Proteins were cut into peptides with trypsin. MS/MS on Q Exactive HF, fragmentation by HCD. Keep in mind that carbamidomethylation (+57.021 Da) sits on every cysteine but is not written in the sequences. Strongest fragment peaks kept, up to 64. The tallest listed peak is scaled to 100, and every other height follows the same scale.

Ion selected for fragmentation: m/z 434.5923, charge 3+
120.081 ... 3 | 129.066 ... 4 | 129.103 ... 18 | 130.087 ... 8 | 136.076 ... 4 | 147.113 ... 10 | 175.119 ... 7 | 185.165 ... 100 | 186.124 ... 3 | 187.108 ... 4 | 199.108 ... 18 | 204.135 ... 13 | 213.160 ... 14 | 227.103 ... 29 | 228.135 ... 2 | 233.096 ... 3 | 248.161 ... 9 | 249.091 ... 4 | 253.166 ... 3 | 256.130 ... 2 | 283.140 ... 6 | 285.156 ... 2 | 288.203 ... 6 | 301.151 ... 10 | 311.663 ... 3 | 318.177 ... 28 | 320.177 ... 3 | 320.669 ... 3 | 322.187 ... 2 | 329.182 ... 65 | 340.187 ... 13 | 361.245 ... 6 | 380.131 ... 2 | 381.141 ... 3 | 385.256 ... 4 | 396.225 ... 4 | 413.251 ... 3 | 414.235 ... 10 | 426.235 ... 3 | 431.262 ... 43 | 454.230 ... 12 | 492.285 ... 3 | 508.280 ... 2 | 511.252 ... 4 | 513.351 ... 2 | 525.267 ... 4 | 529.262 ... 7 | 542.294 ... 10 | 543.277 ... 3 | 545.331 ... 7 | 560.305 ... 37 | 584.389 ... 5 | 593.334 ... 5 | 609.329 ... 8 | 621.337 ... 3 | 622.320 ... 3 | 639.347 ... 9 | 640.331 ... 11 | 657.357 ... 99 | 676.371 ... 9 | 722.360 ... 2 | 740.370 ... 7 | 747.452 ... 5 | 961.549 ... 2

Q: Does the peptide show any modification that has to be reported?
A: No.

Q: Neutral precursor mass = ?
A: Take the m/z, subtract 1.00728, multiply what remains by 3, and you get 1300.755 Da.

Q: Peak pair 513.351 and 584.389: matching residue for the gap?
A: The gap amounts to 71.038; the matching residue is alanine (A) at residue mass 71.037.

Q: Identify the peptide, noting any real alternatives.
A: IVQDVYAKPLR
Confidence: almost certain, 99%
Not ruled out: none found

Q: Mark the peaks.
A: 136.08: immonium Y, 175.12: y1, 185.17: a2, 213.16: b2, 288.20: y2, 385.26: y3, 513.35: y4, 584.39: y5, 747.45: y6, 961.55: y8

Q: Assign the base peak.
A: That peak, m/z 185.165, is a2: the first 2 residues (IV), charge 1+, minus CO.

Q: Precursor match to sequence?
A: Compared with the calculated m/z (434.5907), the error amounts to +3.6 ppm.

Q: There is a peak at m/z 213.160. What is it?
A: m/z 213.160 is labelled b2, which refers to the first 2 residues (IV), charge 1+.